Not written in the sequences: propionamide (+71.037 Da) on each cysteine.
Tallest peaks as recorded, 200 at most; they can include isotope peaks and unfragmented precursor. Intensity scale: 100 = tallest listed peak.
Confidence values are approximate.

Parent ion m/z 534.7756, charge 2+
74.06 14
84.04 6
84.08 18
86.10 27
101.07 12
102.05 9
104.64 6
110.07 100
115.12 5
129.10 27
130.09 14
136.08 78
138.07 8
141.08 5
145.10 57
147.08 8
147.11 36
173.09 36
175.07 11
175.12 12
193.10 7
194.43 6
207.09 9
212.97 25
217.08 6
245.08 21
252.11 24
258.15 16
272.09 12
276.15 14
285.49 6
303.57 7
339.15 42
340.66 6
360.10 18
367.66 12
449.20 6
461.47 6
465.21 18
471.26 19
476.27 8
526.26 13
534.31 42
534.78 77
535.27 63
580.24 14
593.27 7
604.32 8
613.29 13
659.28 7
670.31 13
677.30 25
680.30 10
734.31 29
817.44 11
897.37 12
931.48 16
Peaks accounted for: 147.11 [y1]; 276.15 [y2]; 476.27 [y4]; 604.32 [y5]; 817.44 [y7]; 931.48 [y8]; 252.11 [b2]; 465.21 [b4]; 593.27 [b5]; 680.30 [b6]; 340.66 [b6^2]; 129.10 [y1-H2O]; 130.09 [y1-NH3]; 258.15 [y2-H2O]; 526.26 [parent-NH3^2]; 534.78 [parent^2]; 84.04 [immonium E-H2O]; 84.08 [immonium K-NH3]; 86.10 [immonium L/I]; 101.07 [immonium Q]; 102.05 [immonium E]; 110.07 [immonium H]
Likeliest peptide: HNNVQSLEK [secure, 99%]
Modifications: none
Theoretical neutral mass: 1067.5360 Da
Cleavages seen: 7 of 8
Precursor neutral mass: 1067.537 Da
Order not shown by the fragments: N3-V4

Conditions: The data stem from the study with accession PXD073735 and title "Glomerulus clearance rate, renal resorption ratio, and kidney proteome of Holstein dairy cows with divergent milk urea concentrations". Sample organism: Bos taurus. Sample conditions: strain: German Holstein; material: kidney cortex and medulla; medium: total mixed ration, 15% crude protein. For digestion, trypsin was used. The instrument used was Q Exactive HF.